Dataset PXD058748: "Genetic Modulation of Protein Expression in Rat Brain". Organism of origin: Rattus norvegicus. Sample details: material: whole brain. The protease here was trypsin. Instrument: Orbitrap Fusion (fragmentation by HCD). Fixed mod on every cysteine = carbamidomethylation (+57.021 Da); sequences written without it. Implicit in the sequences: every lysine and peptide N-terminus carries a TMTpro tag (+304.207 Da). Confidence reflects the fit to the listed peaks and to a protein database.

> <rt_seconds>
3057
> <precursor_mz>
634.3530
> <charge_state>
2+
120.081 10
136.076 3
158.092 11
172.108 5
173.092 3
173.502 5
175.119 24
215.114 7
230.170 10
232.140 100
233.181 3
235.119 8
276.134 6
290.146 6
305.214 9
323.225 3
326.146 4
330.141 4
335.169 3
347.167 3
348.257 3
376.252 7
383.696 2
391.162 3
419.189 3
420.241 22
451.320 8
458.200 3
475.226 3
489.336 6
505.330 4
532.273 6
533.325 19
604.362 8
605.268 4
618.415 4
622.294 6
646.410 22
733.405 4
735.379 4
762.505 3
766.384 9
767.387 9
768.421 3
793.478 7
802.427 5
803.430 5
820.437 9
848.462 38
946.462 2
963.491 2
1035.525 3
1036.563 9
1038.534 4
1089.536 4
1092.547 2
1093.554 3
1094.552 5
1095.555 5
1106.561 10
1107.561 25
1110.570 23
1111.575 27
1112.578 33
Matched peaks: y1 +R = 175.119, y2 +G = 232.140, y3 +D = 347.167, y4 +Q = 475.226, y5 +F = 622.294, y6 +I = 735.379, y7 +L = 848.462, b1 +D = 420.241, b2 +L = 533.325, b3 +I = 646.410, b4 +F = 793.478, b6 +QD = 1036.563, y1-NH3 = 158.092, y2-NH3 = 215.114, y3-NH3 = 330.141, y4-NH3 = 458.200, y5-NH3 = 605.268, a2 = 505.330, a3 = 618.415, int. FQ = 276.134, int. FQD = 391.162, Imm-F = 120.081, intact tag = 305.214
Possible identities:
1. DLIFQDGR 99%
Modifications: only the fixed ones | Elemental formula: C50[13C]7H91N13[15N]2O17 | Calculated mass: 1266.6893 Da | Mass error: +1.7 ppm | Explained intensity: 53% | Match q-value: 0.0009 | Residues whose order the peaks leave open: none